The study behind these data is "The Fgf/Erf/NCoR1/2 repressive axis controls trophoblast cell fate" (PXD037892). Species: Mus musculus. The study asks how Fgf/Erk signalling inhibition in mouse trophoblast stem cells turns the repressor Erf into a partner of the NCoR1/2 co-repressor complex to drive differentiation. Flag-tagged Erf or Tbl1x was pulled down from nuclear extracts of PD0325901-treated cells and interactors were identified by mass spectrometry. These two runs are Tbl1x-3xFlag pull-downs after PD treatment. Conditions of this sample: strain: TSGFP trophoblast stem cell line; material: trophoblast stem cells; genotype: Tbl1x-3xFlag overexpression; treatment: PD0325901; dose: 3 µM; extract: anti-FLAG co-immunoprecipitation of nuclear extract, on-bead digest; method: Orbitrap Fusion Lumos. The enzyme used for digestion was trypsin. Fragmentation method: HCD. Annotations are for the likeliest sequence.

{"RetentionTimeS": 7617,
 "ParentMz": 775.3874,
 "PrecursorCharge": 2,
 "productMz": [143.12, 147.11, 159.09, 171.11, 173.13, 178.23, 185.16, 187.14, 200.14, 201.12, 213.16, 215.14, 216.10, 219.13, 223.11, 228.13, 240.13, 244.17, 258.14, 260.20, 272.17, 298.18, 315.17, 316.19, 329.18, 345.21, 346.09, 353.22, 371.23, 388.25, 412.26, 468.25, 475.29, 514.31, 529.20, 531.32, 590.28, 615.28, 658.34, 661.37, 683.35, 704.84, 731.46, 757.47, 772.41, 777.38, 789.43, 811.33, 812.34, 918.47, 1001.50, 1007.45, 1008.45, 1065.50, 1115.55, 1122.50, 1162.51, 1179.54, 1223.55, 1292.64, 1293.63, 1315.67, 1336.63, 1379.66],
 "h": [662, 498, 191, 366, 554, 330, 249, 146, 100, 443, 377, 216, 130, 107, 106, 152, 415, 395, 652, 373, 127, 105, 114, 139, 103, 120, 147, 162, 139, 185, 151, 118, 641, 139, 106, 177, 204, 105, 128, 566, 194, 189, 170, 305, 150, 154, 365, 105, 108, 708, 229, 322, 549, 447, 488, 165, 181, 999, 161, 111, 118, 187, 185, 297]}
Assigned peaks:
m/z 147.11: y1
m/z 260.20: y2
m/z 388.25: y3
m/z 475.29: y4
m/z 661.37: y5
m/z 789.43: y6
m/z 918.47: y7
m/z 1065.50: y8
m/z 1179.54: y9
m/z 590.28: y9++
m/z 1292.64: y10
m/z 1379.66: y11
m/z 171.11: b2
m/z 258.14: b3
m/z 371.23: b4
m/z 1162.51: b10
m/z 1001.50: y8-CH4SO
m/z 1115.55: y9-CH4SO
m/z 1315.67: y11-CH4SO
m/z 240.13: b3-H2O
m/z 353.22: b4-H2O
m/z 468.25: b5-NH3
m/z 615.28: b6-NH3
m/z 143.12: a2
m/z 173.13: internal IS-CO
m/z 200.14: internal LN-CO
m/z 201.12: internal IS
m/z 216.10: internal SQ
m/z 228.13: internal LN
m/z 315.17: internal SLN
m/z 329.18: internal SQL
m/z 159.09: Imm-W
Leading candidate: GISLNM(ox)EQWSQLK (prob. 0.99)
Modified residues: oxidation on M6
Chemical formula: C67H108N18O22S
Intensity explained: 64%
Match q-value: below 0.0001
Protein: Activated RNA polymerase II transcriptional coactivator p15 (Sub1, P11031)
Organism: Mus musculus
Observed mass: 1548.760 Da
Residues whose order the peaks leave open: G1-I2